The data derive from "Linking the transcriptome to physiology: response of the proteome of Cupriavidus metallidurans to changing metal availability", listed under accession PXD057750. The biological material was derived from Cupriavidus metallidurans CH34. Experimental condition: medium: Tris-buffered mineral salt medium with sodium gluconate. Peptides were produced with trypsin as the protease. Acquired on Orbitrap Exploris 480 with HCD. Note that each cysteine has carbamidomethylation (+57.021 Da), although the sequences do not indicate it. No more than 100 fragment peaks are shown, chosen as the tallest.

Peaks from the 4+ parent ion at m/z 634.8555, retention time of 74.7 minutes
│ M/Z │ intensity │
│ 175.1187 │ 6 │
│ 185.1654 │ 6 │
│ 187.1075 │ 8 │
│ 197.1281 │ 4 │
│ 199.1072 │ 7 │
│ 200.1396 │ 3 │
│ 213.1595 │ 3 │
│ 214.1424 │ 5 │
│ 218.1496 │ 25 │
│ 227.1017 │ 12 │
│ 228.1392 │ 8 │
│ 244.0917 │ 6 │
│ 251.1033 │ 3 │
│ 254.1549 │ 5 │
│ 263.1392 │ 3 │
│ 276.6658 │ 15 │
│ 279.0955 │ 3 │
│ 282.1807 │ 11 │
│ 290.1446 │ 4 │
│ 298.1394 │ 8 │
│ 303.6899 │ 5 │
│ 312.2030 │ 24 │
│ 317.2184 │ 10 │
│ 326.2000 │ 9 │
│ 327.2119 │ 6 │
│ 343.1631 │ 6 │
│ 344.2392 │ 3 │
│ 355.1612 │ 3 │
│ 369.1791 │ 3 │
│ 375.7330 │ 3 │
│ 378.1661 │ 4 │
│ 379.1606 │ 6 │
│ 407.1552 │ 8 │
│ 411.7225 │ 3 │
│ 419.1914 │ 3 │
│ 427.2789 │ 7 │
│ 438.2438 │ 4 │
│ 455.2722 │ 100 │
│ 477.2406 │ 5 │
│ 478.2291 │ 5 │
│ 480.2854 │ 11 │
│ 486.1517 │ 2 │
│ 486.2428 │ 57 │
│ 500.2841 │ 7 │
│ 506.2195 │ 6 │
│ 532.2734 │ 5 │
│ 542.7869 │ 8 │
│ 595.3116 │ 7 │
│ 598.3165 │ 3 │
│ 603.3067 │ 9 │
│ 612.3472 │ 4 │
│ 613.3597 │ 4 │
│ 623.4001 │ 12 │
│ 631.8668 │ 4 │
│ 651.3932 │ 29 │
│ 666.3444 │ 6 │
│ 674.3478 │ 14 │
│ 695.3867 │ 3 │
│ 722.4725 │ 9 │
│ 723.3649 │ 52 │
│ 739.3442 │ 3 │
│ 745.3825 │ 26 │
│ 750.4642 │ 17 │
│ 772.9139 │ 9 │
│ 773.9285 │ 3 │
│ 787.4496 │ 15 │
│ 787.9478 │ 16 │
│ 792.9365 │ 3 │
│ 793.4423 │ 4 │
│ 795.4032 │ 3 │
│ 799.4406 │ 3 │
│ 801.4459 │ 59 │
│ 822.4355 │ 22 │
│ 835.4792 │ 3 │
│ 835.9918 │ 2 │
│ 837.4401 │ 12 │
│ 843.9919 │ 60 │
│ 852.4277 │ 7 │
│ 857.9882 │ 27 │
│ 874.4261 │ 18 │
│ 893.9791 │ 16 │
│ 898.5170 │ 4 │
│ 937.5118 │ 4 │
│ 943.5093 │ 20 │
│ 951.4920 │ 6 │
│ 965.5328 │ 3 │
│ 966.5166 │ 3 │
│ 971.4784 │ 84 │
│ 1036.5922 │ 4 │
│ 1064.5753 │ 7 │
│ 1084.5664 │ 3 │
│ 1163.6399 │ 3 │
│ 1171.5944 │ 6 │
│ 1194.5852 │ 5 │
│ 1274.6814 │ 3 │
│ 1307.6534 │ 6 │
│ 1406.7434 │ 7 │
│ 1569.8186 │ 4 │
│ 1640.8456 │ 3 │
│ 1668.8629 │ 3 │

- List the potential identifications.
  {"RIGQPVVIENRPGAGGIVGADYVAK": "secure"}

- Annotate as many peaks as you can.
  185.1654 -> internal VI-CO, 197.1281 -> internal PV, 200.1396 -> y2-H2O, 213.1595 -> internal VI, 218.1496 -> y2, 228.1392 -> b4^2, 244.0917 -> internal EN, 251.1033 -> internal DY-CO, 263.1392 -> internal YV, 276.6658 -> b5^2, 279.0955 -> internal DY, 317.2184 -> y3, 326.2000 -> b6^2, 327.2119 -> b3, 343.1631 -> internal VGAD, 375.7330 -> b7^2, 378.1661 -> internal DYV, 407.1552 -> internal GADY, 411.7225 -> y8^2, 427.2789 -> a4, 438.2438 -> b4-NH3, 455.2722 -> b4, 480.2854 -> y4, 595.3116 -> y5, 623.4001 -> a6, 631.8668 -> b11^2, 651.3932 -> b6, 666.3444 -> y6, 723.3649 -> y7, 750.4642 -> b7, 772.9139 -> y16^2, 792.9365 -> b16-NH3^2, 793.4423 -> b16-NH3^2 M+1, 801.4459 -> b16^2, 822.4355 -> y8, 837.4401 -> y17^2, 857.9882 -> b17^2, 893.9791 -> y18^2, 898.5170 -> b18-H2O^2, 943.5093 -> y19^2, 1274.6814 -> y14
Further peaks fit a co-eluting peptide: VSLPEAAALEDR (2+, m/z 635.84): 175.1187 -> y1, 187.1075 -> b2, 290.1446 -> y2, 419.1914 -> y3, 532.2734 -> y4, 603.3067 -> y5, 674.3478 -> y6, 745.3825 -> y7, 874.4261 -> y8, 971.4784 -> y9, 1084.5664 -> y10, 1171.5944 -> y11